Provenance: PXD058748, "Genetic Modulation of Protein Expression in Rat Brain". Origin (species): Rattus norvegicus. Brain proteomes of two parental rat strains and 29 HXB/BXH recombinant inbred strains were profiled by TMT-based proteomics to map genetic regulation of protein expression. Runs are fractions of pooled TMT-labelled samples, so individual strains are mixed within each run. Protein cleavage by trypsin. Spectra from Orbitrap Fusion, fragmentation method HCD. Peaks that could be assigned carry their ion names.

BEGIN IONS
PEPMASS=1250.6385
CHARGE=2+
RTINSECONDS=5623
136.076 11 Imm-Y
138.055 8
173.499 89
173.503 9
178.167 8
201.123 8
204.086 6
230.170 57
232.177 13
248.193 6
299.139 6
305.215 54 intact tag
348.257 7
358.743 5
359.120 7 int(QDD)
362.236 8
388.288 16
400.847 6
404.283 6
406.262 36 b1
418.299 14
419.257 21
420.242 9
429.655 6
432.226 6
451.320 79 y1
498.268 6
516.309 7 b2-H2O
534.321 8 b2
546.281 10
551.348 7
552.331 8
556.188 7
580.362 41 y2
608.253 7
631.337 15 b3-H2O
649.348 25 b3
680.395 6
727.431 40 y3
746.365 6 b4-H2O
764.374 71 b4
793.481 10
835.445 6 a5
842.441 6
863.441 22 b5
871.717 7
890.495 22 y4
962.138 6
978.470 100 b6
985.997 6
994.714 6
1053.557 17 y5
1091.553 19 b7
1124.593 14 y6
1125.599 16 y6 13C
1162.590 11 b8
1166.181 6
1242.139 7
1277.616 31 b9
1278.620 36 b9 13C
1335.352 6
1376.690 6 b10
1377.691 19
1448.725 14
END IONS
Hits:
1. (+304.21)-TQDDVDIADVAYYFEK(+304.21) - high, 99%
Mods: a TMTpro tag on the N-terminus and a TMTpro tag on K16
Molecular formula: C101[13C]14H172N20[15N]4O37
Precursor error: -1.7 ppm
Explained intensity: 60%
Protein's organism: Rattus norvegicus